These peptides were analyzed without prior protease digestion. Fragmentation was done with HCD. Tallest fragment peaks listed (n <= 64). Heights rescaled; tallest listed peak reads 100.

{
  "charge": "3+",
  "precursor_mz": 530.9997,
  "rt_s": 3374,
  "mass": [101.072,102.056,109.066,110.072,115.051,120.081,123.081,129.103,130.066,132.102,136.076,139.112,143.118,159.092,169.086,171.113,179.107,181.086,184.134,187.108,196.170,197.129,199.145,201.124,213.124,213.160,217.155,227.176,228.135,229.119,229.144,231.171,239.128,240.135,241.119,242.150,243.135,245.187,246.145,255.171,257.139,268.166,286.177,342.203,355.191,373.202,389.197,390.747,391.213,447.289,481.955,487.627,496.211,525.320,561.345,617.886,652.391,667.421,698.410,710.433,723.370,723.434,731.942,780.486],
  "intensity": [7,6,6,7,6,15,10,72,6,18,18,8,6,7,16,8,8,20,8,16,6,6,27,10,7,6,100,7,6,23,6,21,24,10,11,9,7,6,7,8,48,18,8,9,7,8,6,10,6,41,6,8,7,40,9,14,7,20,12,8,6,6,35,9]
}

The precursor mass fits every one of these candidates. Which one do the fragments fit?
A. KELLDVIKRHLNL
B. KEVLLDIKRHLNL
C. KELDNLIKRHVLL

B = KEVLLDIKRHLNL. b and y ions with a match: 9 for A, 11 for B and 4 for C.

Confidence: secure
Peak labels: 102.056 imm E, 110.072 imm H, 132.102 y1, 228.135 y2-H2O, 229.119 y2-NH3, 240.135 b2-H2O, 241.119 b2-NH3, 246.145 y2, 342.203 y3-NH3, 390.747 y6++, 447.289 y7++, 525.320 p-NH3+++, 561.345 y9++, 617.886 y10++, 652.391 y5, 667.421 y11++, 698.410 b6, 723.434 y12-NH3++, 731.942 y12++, 780.486 y6